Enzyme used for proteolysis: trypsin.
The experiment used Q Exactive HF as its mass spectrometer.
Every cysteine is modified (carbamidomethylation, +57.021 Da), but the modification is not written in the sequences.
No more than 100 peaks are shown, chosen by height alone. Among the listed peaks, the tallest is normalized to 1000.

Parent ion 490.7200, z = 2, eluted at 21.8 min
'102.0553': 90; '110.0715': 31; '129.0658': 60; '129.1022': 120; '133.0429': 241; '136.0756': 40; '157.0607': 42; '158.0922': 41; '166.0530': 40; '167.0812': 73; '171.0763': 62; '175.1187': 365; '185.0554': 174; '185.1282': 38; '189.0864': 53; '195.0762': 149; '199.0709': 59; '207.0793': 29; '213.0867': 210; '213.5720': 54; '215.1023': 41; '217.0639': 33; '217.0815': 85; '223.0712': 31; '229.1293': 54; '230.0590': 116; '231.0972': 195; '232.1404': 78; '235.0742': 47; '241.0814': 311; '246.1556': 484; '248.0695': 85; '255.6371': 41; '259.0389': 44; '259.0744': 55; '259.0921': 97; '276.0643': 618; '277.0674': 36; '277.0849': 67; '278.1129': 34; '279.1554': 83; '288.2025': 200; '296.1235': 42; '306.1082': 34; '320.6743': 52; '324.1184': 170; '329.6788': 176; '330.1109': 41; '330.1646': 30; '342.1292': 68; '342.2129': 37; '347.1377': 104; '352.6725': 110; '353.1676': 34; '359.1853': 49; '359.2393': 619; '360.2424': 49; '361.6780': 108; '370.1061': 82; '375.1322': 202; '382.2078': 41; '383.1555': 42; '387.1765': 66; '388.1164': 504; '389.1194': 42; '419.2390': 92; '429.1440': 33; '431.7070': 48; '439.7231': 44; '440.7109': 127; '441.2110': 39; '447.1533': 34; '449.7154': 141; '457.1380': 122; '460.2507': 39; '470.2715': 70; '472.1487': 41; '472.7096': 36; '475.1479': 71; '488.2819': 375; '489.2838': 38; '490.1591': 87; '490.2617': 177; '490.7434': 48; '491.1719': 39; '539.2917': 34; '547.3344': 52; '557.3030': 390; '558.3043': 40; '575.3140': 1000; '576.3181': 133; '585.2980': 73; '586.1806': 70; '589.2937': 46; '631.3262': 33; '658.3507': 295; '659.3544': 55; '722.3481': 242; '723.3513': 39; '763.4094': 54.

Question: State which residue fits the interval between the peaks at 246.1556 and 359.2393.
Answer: The spacing comes out at 113.0837. That corresponds to leucine or isoleucine (L/I), residue mass 113.0841.

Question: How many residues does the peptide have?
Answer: The peptide is 8 residues long.

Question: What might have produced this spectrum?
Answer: EEM(ox)SELAR
Probability: 99%

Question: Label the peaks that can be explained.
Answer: {"102.0553": "a1", "158.0922": "y1-NH3", "175.1187": "y1", "185.1282": "int. LA", "189.0864": "int. SE-CO", "199.0709": "int. SE-H2O", "207.0793": "int. M(ox)S-CO", "217.0639": "int. M(ox)S-H2O", "217.0815": "int. SE", "229.1293": "y2-NH3", "231.0972": "a2", "235.0742": "int. M(ox)S", "241.0814": "b2-H2O", "246.1556": "y2", "259.0744": "int. EM(ox)-H2O", "259.0921": "b2", "277.0849": "int. EM(ox)", "279.1554": "y5-H2O++", "329.6788": "y6-CH4SO++", "330.1646": "int. SEL", "342.1292": "b3-CH4SO", "342.2129": "y3-NH3", "352.6725": "y6-H2O++", "353.1676": "y6-NH3++", "359.2393": "y3", "360.2424": "y3 M+1", "361.6780": "y6++", "388.1164": "b3-H2O", "389.1194": "b3-H2O M+1", "470.2715": "y4-H2O", "475.1479": "b4-H2O", "488.2819": "y4", "489.2838": "y4 M+1", "557.3030": "y5-H2O", "558.3043": "y5-H2O M+1", "575.3140": "y5", "576.3181": "y5 M+1", "658.3507": "y6-CH4SO", "659.3544": "y6-CH4SO M+1", "722.3481": "y6", "723.3513": "y6 M+1"}

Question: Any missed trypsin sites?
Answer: No.

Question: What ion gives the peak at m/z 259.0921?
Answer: It is b2 at m/z 259.0921: the first 2 residues (EE), charge 1+.

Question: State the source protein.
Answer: Unconventional myosin-XVIIIa (Myo18a, Q9JMH9), residues 1881 to 1888.

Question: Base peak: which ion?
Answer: m/z 575.3140 is due to y5, that is, the last 5 residues (SELAR), charge 1+.